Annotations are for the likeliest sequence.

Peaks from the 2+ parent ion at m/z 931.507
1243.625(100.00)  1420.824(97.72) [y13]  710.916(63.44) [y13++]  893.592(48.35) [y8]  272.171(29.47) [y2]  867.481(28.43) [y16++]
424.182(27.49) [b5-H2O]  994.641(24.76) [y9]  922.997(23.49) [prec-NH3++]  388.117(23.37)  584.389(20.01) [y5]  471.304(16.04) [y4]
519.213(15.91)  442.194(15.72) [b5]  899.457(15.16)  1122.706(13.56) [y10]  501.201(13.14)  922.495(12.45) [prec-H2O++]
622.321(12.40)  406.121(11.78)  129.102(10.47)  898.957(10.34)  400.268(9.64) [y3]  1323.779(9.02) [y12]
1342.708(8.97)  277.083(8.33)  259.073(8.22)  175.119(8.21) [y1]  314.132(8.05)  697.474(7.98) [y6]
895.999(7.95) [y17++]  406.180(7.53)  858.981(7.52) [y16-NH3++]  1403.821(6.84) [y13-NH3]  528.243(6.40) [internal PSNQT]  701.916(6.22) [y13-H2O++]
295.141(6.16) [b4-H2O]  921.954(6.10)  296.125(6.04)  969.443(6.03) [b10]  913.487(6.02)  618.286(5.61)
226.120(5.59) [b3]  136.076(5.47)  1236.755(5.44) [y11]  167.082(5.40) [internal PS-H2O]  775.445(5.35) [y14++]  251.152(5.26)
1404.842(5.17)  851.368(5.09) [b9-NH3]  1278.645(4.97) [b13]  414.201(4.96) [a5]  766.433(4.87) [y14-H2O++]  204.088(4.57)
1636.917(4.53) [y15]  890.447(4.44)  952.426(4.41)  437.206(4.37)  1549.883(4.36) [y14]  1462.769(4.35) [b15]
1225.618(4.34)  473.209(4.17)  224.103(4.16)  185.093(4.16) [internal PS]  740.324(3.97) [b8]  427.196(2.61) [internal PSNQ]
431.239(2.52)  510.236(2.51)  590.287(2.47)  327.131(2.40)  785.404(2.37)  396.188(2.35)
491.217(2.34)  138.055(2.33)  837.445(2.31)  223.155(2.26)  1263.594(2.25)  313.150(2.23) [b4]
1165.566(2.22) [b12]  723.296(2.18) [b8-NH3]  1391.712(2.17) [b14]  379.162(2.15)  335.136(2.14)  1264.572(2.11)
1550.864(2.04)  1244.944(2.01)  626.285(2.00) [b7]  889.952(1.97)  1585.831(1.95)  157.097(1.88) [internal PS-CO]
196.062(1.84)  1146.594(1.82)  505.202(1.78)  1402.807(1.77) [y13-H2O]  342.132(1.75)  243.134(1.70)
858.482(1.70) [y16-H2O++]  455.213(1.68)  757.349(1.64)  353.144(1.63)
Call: AGPSEPSNQTPVIIAKPR (firm)
Modified residues: none
Calculated mass: 1861.0058 Da
Intensity explained: 61%
Bonds covered: 16 of 17
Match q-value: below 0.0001
Precursor neutral mass: 1860.999 Da
Residues whose order the peaks leave open: P11-V12

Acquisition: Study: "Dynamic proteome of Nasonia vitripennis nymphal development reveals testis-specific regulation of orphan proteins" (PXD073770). Sample: Nasonia vitripennis. Digestion: trypsin. The data come from Q Exactive HF.